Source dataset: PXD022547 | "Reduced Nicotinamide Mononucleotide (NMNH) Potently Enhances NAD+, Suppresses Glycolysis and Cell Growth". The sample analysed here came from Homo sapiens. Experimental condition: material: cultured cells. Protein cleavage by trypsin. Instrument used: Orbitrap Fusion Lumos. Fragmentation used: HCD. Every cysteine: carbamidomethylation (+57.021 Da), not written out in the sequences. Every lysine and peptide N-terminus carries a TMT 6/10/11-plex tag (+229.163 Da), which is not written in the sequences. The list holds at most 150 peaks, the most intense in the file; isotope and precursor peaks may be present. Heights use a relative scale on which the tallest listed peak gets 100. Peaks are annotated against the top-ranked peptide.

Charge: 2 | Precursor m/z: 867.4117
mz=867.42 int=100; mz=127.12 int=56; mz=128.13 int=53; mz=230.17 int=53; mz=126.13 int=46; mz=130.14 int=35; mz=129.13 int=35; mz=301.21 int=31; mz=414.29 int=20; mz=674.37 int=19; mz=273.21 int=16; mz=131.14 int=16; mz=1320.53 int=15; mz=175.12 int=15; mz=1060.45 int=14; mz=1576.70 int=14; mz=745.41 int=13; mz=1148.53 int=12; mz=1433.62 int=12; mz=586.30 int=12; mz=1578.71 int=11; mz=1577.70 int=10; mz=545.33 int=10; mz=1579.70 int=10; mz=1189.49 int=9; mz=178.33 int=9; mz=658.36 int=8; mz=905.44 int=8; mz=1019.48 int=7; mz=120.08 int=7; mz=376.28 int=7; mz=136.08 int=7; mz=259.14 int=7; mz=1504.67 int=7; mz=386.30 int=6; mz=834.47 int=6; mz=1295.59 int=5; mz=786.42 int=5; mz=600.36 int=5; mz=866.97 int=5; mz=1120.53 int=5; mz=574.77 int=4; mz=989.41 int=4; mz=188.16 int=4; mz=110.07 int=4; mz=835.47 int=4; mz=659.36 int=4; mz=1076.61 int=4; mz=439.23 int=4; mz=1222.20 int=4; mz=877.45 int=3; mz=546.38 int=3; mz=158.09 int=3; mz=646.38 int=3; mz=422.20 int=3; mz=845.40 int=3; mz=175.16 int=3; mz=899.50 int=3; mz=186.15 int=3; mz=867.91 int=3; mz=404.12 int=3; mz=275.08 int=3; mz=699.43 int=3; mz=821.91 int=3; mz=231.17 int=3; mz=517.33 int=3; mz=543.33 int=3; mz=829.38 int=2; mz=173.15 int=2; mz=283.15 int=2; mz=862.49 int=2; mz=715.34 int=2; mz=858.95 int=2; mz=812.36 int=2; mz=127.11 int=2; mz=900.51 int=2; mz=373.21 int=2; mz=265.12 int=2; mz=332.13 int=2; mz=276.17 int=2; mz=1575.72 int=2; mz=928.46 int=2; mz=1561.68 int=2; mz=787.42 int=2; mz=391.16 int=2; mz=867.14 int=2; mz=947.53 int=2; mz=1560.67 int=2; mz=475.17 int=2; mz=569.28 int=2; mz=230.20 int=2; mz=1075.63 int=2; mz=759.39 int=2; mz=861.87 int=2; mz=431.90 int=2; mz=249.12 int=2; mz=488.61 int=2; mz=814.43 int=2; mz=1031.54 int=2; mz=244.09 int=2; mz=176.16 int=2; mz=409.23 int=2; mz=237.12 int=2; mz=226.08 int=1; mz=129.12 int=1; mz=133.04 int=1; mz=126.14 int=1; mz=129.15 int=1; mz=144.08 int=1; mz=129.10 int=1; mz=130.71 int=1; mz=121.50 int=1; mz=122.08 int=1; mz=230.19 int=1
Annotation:
y1 +R 175.12
y2 +T 276.17
y3 +Y 439.23
y4 +F 586.30
y5 +E 715.34
y6 +N 829.38
y7 +C 989.41
y8 +A 1060.45
y9 +E 1189.49
y10 +M 1320.53
y11 +L 1433.62
b1 +A 301.21
b2 +L 414.29
b3 +M 545.33
b4 +E 674.37
b5 +A 745.41
b6 +C 905.44
b7 +N 1019.48
b8 +E 1148.53
b9 +F 1295.59
y1-NH3 158.09
y2-NH3 259.14
y3-NH3 422.20
y4-NH3 569.28
y6-NH3 812.36
a1 273.21
a2 386.30
a3 517.33
a4 646.38
a6 877.45
a8 1120.53
int(NE-H2O) 226.08
int(YT-CO) 237.12
int(NE) 244.09
int(YT) 265.12
int(CN) 275.08
int(MEA) 332.13
int(NEF) 391.16
int(CNE) 404.12
immonium F 120.08
immonium C(cam) 133.04
immonium Y 136.08
cleaved tag 230.17
reporter 126.13
reporter 127.12
reporter 128.13
reporter 129.13
reporter 130.14
reporter 131.14
cleaved tag isotope 231.17
Putative peptide: ALMEACNEFYTR
Match probability: 0.99
PTMs: only the fixed ones; Elemental formula: C72[13C]4H117N18[15N]O23S2; Calculated mass: 1732.8116 Da; Mass error: -1.6 ppm; Matched intensity: 66%; Cleavages seen: 11 of 11; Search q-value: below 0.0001; Source protein: Poly [ADP-ribose] polymerase 2 (PARP2, Q9UGN5); Position in protein: 297-308; Species: Homo sapiens; Order not fixed by the main ion series: none